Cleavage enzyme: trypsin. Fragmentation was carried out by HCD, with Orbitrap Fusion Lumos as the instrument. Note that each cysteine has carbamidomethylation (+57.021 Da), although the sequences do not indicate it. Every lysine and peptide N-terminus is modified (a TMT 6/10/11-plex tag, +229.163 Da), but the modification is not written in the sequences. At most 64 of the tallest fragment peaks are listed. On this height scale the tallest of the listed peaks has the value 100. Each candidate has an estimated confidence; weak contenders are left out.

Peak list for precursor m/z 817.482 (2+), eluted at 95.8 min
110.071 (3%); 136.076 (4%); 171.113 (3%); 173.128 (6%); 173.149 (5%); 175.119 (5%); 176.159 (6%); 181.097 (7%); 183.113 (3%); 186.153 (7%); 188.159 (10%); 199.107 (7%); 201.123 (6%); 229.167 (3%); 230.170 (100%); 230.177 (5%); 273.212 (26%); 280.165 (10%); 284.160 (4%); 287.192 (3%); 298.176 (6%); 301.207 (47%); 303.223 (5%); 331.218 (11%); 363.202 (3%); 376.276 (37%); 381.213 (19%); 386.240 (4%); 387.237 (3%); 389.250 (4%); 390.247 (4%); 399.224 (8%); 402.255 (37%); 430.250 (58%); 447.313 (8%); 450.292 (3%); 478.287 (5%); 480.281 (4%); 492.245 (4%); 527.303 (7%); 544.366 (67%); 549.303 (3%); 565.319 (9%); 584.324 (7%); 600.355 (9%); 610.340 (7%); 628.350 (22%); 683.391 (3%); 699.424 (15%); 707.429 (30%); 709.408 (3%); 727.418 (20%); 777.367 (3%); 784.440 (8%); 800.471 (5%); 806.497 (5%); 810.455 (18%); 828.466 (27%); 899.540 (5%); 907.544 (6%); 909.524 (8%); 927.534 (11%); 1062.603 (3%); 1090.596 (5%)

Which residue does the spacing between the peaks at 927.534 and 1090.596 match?
Subtraction gives 163.062, which matches the residue mass of tyrosine (Y) (163.063).

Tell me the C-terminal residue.
K (lysine).

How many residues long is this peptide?
Residue count: 11.

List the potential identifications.
AEPTVTVYPAK (confidence 99%)

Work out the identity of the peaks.
m/z 376.28: y(1)
m/z 447.31: y(2)
m/z 544.37: y(3)
m/z 707.43: y(4)
m/z 806.50: y(5)
m/z 907.54: y(6)
m/z 301.21: b(1)
m/z 430.25: b(2)
m/z 527.30: b(3)
m/z 628.35: b(4)
m/z 727.42: b(5)
m/z 828.47: b(6)
m/z 927.53: b(7)
m/z 1090.60: b(8)
m/z 610.34: b(4)-18
m/z 709.41: b(5)-18
m/z 810.46: b(6)-18
m/z 909.52: b(7)-18
m/z 273.21: a(1)
m/z 402.26: a(2)
m/z 600.36: a(4)
m/z 699.42: a(5)
m/z 800.47: a(6)
m/z 899.54: a(7)
m/z 1062.60: a(8)
m/z 171.11: PT-28 internal
m/z 173.13: TV-28 internal
m/z 181.10: PT-18 internal
m/z 183.11: TV-18 internal
m/z 199.11: PT internal
m/z 201.12: TV internal
m/z 280.17: PTV-18 internal
m/z 298.18: PTV internal
m/z 399.22: PTVT internal
m/z 136.08: immonium Y
m/z 230.17: cleaved tag

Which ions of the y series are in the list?
y1, y2, y3, y4, y5 and y6.

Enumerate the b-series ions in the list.
b1, b2, b3, b4, b5, b6, b7 and b8.

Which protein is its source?
Ig-like domain-containing protein (A0A4X1V9E0), residues 274 to 284 (not unique: other genes encoding it, 43).